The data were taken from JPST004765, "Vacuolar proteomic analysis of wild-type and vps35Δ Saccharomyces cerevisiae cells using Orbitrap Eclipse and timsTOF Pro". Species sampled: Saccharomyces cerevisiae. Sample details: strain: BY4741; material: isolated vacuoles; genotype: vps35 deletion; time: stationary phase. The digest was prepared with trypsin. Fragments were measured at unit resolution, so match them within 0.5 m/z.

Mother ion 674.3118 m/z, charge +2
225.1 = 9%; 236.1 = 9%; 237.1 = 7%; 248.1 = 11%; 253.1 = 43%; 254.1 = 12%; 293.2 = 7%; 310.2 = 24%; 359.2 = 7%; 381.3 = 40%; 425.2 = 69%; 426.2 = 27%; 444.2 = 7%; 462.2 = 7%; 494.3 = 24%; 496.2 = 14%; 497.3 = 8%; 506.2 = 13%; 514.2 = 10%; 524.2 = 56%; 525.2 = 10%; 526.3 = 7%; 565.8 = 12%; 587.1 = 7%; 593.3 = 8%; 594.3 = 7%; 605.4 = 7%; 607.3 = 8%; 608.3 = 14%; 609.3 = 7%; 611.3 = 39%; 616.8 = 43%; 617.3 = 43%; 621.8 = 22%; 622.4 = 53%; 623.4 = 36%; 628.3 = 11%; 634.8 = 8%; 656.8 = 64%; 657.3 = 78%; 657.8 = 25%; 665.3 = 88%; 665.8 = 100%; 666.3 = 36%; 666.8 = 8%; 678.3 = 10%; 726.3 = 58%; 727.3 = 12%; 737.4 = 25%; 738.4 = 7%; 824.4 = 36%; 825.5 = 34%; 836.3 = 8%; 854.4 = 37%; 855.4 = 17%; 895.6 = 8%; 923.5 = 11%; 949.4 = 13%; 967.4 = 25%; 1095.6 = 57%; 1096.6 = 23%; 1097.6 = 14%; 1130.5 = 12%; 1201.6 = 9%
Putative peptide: DHGDVSN(+0.98)QLYAK (prob. 95%)
Modifications: deamidation on N7 | Elemental formula: C57H86N16O22 | Explained intensity: 61% | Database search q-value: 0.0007 | Protein's organism: Saccharomyces cerevisiae | Measured neutral mass: 1346.609 Da
Fragment ions:
* 381.3 = y(3) +YAK
* 494.3 = y(4) +L
* 622.4 = y(5) +Q
* 737.4 = y(6) +N(+0.98)
* 824.4 = y(7) +S
* 923.5 = y(8) +V
* 462.2 = y(8)++
* 1095.6 = y(10) +GD
* 616.8 = y(11)++ +H
* 253.1 = b(2) +DH
* 310.2 = b(3) +G
* 425.2 = b(4) +D
* 524.2 = b(5) +V
* 611.3 = b(6) +S
* 726.3 = b(7) +N(+0.98)
* 854.4 = b(8) +Q
* 967.4 = b(9) +L
* 1130.5 = b(10) +Y
* 565.8 = b(10)++
* 1201.6 = b(11) +A
* 605.4 = y(5)-NH3
* 236.1 = b(2)-NH3
* 293.2 = b(3)-NH3
* 506.2 = b(5)-H2O
* 593.3 = b(6)-H2O
* 836.3 = b(8)-H2O
* 949.4 = b(9)-H2O
* 225.1 = a(2)
* 496.2 = a(5)
* 665.3 = parent-H2O++
* 426.2 = b(4) isotope
* 525.2 = b(5) isotope
* 727.3 = b(7) isotope
* 738.4 = y(6) isotope
* 855.4 = b(8) isotope
* 1096.6 = y(10) isotope